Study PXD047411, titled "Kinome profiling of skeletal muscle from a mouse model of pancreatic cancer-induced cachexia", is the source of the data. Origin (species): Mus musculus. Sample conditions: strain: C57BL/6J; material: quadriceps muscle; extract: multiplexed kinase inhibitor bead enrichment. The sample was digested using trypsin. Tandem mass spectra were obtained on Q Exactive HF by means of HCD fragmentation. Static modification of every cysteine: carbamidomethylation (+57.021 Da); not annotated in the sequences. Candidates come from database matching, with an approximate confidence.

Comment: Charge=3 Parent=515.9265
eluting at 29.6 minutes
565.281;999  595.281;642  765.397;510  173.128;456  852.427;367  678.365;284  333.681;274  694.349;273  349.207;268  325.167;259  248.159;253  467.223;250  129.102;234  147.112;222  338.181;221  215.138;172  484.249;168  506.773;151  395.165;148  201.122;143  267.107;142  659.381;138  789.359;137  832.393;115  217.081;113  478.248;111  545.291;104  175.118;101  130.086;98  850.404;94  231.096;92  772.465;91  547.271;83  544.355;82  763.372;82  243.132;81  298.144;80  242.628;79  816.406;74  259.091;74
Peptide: SIHEQVSSISETTK
Confidence: near certain
Chemical formula: C64H108N18O26; Error: -6.8 ppm; Intensity explained: 75%; Cleavages seen: 12 of 13; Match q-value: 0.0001; Source protein: Titin (Ttn, A2ASS6); Precursor neutral mass: 1544.758 Da; Stretches of unproven order: S1-I2
What each peak is:
565.281;999(y5+)  595.281;642(b5+)  765.397;510(y7+)  173.128;456(a2+)  852.427;367(y8+)  678.365;284(y6+)  333.681;274(?)  694.349;273(b6+)  349.207;268(y3+)  325.167;259(?)  248.159;253(y2+)  467.223;250(b4+)  129.102;234(y1-H2O+)  147.112;222(y1+)  338.181;221(b3+)  215.138;172(?)  484.249;168(?)  506.773;151(?)  395.165;148(int HEQ)  201.122;143(b2+)  267.107;142(int HE)  659.381;138(?)  789.359;137(?)  832.393;115(?)  217.081;113(int SE)  478.248;111(y4+)  545.291;104(?)  175.118;101(?)  130.086;98(y1-NH3+)  850.404;94(b8-H2O+)  231.096;92(int ET)  772.465;91(?)  547.271;83(y5-H2O+)  544.355;82(?)  763.372;82(b7-H2O+)  243.132;81(?)  298.144;80(b5++)  242.628;79(?)  816.406;74(?)  259.091;74(?)